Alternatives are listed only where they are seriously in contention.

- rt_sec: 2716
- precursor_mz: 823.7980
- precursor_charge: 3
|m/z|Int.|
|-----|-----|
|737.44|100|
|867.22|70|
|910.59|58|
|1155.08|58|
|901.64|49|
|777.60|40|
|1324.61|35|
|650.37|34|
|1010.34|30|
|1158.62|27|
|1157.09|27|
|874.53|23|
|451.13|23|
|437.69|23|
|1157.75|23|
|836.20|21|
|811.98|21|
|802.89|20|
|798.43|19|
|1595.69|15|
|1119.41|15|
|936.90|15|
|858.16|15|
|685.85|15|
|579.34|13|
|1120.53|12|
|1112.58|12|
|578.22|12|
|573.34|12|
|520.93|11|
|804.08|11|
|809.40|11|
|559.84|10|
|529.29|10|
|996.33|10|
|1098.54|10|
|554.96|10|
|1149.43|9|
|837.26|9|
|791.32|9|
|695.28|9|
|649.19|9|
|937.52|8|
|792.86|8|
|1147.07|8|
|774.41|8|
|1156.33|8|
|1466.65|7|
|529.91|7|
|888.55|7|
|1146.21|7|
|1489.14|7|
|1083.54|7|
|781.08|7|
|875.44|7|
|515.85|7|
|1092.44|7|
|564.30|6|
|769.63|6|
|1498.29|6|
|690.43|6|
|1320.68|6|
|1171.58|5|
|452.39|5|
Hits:
1) [+304.2071]-K[+304.2071]HPSSPEC[+45.9877]LVSAQK[+304.2071] - 0.99
Modified residues: a TMTpro tag on the N-terminus, a TMTpro tag on K1, methylthio (MMTS) blocking on C8 and a TMTpro tag on K14 | Molecular formula: C89[13C]21H184N22[15N]6O30S2 | Calculated mass: 2468.3701 Da | Error: +0.8 ppm | Cleavages seen: 7 of 13 | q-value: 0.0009 | Taxon: Homo sapiens | Neutral mass: 2468.372 Da | Residues whose order the peaks leave open: K1-H2, P3-S4, P6-E7, C8-S11
Ion assignments:
737.44 → b1 or y4
867.22 → b10++ or y13++
910.59 → b11++
901.64 → b11-H2O++
1324.61 → y9
650.37 → y3
1010.34 → b13++
874.53 → b2
451.13 → y1
437.69 → b2++
798.43 → y12++
1595.69 → y12
936.90 → b12-H2O++
579.34 → y2
578.22 → y13+++ or b10+++
573.34 → b5++
1098.54 → y7
529.91 → b4++
875.44 → b2 13C

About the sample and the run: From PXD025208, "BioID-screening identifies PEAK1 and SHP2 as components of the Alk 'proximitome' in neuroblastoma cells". The sample comes from Homo sapiens. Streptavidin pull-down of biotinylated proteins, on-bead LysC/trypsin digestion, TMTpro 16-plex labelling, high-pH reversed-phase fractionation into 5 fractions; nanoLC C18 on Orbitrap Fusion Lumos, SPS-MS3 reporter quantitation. Proteins were subjected to digestion with trypsin. Instrument = Orbitrap Fusion Lumos; fragmentation = CID. Expect fragment mass errors of up to 0.5 m/z.